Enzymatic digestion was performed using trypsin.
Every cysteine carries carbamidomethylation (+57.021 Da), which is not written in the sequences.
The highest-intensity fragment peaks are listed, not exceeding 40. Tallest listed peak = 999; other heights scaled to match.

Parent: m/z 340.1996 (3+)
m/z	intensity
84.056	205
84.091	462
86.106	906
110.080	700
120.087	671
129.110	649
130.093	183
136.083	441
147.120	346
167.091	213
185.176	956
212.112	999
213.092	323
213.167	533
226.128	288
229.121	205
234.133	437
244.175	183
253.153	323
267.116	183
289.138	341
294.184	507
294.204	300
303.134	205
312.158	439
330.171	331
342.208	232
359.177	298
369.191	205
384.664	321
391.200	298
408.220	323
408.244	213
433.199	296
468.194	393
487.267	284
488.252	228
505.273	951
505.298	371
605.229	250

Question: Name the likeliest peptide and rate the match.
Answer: IVETAPNFK, high, 99%

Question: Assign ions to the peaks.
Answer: 505.273 [y4] | 213.167 [b2] | 294.184 [y2] | 330.171 [y6-H2O^2+] | 253.153 [y4^2+] | 408.220 [y3] | 359.177 [internal PNF] | 391.200 [y3-NH3] | 487.267 [y4-H2O] | 342.208 [b3] | 488.252 [y4-NH3]

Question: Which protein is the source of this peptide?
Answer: Elongation factor P (efp, P56004, Helicobacter pylori), residues 134 to 142.

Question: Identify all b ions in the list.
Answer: b2 and b3.